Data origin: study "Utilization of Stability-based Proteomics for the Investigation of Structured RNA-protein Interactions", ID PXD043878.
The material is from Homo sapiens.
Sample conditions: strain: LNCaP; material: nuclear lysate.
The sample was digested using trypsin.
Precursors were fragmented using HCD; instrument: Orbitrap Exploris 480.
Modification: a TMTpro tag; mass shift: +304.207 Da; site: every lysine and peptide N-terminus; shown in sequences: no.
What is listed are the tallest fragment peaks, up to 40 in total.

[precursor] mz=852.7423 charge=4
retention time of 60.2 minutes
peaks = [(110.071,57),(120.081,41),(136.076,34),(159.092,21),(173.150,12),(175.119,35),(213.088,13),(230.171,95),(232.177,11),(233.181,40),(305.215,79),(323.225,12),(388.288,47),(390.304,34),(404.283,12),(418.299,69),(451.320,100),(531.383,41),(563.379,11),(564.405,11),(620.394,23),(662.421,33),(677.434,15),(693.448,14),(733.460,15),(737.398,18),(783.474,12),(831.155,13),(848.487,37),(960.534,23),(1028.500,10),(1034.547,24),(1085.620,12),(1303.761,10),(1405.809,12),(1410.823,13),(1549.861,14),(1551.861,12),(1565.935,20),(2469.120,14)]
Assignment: ILMADADGATKFPDVEKLEK (0.99)
Calculated monoisotopic mass: 3406.9528 Da
Mass error: -3.7 ppm
Intensity explained: 51%
Bonds covered: 11 of 19
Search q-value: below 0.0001
Source protein: Dolichyl-phosphate beta-glucosyltransferase (ALG5, Q9Y673)
Measured neutral mass: 3406.940 Da
Peak identities:
120.081: Imm-F
213.088: internal PD
305.215: intact tag
390.304: a1
418.299: b1
451.320: y1
531.383: b2
563.379: y4^2+
662.421: b3
677.434: y6^2+
693.448: y3
733.460: b4
783.474: y8^2+
848.487: b5
1034.547: b7
1405.809: b18-18^2+
1565.935: y8